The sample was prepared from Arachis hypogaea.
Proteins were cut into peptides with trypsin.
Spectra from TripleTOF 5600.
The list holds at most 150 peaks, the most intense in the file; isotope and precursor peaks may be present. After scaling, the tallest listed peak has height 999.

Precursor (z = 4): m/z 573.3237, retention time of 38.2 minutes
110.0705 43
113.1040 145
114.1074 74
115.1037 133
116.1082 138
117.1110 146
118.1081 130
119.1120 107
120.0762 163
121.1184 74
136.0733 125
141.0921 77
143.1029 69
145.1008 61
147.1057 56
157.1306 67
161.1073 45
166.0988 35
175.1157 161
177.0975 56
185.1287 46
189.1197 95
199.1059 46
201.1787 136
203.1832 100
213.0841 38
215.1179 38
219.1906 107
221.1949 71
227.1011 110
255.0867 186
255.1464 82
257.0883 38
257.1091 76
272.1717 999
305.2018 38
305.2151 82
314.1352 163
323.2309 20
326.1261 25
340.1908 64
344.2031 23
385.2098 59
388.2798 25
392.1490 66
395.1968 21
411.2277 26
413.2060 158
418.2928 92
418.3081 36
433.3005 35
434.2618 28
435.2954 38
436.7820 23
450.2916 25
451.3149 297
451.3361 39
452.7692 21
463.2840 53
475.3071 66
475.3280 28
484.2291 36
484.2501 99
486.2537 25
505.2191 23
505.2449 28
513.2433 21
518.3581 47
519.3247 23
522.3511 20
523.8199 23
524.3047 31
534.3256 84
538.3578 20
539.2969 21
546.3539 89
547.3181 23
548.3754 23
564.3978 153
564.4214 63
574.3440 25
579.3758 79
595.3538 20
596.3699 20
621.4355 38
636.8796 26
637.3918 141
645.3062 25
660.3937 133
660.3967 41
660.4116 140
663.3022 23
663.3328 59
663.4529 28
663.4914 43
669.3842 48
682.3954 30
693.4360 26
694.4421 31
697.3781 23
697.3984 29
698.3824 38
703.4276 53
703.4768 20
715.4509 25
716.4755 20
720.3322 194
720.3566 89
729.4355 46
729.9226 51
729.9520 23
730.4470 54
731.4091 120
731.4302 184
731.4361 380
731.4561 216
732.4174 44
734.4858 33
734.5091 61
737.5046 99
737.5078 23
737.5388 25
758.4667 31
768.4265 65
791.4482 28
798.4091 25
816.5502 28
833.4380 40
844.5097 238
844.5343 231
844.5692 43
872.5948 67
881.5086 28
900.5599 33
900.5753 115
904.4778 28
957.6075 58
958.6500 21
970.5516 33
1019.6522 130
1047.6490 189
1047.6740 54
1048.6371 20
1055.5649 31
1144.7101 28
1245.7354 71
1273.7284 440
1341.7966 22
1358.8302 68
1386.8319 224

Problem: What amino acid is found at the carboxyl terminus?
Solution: The residue is arginine (R).

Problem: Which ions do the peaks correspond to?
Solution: y1 +R 175.1157 | y2 +P 272.1717 | y5 +FED 663.3022 | y6 +G 720.3322 | b1 +(+304.21)-K(+304.21) 737.5046 | b2 +Y 900.5753 | b3 +F 1047.6490 | b4 +P 1144.7101 | b5 +E 1273.7284 | b6 +L 1386.8319 | b7 2+ +A 729.4355 | y2-NH3 255.1464 | y5-H2O 645.3062 | a2 872.5948 | a3 1019.6522 | a6 1358.8302 | PELAI internal 524.3047 | imm(Y) 136.0733 | cleaved tag 305.2151 | reporter ion 113.1040 | reporter ion 114.1074 | reporter ion 115.1037 | reporter ion 116.1082 | reporter ion 117.1110 | reporter ion 118.1081 | reporter ion 119.1120 | reporter ion 121.1184

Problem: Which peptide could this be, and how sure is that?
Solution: (+304.21)-K(+304.21)YFPELAIGFEDPR (secure)

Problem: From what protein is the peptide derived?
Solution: PABS domain-containing protein (Ahy_A07g034027, A0A445CB10), residues 197 to 210 (other genes whose proteins hold it: 1).

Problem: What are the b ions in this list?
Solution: b1, b2, b3, b4, b5, b6 and b7.

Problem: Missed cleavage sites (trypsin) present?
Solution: Yes: after K1 (1 in all).

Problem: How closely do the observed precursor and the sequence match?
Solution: The computed m/z is 573.3227; the error is therefore +1.7 ppm.